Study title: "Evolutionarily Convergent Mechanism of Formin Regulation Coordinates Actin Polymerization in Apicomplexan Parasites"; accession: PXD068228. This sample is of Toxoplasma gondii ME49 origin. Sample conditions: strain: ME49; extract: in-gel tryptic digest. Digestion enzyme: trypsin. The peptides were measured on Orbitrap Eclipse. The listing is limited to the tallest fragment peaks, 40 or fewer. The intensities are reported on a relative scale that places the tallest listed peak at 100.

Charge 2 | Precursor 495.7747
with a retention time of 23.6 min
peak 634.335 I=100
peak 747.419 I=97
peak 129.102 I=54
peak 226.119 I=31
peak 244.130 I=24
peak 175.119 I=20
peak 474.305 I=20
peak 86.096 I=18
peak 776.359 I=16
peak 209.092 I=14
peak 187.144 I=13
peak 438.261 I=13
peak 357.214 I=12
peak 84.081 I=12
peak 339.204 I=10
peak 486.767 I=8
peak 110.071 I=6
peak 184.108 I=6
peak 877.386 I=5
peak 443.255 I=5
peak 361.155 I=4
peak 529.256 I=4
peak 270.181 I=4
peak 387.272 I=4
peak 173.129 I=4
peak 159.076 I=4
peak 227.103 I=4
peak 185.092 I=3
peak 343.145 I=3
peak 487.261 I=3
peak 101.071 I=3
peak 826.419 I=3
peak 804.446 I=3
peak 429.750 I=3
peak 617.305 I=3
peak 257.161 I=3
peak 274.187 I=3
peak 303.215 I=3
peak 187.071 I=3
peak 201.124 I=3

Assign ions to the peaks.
{"K-NH3 immonium": 84.081, "L/I immonium": 86.096, "SL-CO internal": 173.129, "y1": 175.119, "SL internal": 201.124, "b2-H2O": 226.119, "b2-NH3": 227.103, "b2": 244.130, "y2-NH3": 257.161, "y2": 274.187, "b3-H2O": 339.204, "IC(+57.02)S-H2O internal": 343.145, "b3": 357.214, "IC(+57.02)S internal": 361.155, "y3": 387.272, "y7-NH3^2": 429.750, "y7^2": 438.261, "y4": 474.305, "p-H2O^2": 486.767, "p-NH3^2": 487.261, "y5-NH3": 617.305, "y5": 634.335, "y6": 747.419}

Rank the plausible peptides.
DKIC(+57.02)SLVR, probability 99%

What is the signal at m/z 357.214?
m/z: 357.214 | Ion: b3 | Description: the first 3 residues (DKI), charge 1+

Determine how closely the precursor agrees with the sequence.
Against the calculated m/z of 495.7737, the error is +2.1 ppm.